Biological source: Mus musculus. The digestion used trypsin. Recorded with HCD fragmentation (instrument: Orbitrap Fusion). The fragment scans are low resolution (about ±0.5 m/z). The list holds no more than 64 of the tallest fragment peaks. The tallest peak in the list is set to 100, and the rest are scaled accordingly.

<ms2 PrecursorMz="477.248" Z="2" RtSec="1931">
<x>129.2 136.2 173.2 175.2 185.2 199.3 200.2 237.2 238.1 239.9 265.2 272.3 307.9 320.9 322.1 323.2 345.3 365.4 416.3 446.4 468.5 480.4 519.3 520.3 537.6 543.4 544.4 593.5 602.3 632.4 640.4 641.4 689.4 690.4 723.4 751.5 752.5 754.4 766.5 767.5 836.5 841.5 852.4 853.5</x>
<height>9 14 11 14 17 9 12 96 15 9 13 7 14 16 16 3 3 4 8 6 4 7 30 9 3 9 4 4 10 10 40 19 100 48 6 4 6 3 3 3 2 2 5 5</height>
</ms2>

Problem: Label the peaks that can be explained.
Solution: 175.2 -> y1 +R, 416.3 -> y4 +GAI, 519.3 -> y5 +C, 632.4 -> y6 +I, 689.4 -> y7 +G, 345.3 -> y7^2, 852.4 -> y8 +Y, 265.2 -> b2 +TY, 322.1 -> b3 +G, 237.2 -> a2, 751.5 -> a8, 468.5 -> prec-H2O^2, 136.2 -> imm. Y, 690.4 -> y7 iso1

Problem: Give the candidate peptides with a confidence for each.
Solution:
#1 TYGICGAIR 99%

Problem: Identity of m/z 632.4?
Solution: It is y6 at m/z 632.4: the last 6 residues (ICGAIR), charge 1+.

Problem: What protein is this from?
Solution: Small ribosomal subunit protein eS21 (Rps21, Q9CQR2), residues 52 to 60 (other genes whose proteins hold it: 1).

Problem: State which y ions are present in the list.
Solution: y1, y4, y5, y6, y7 and y8.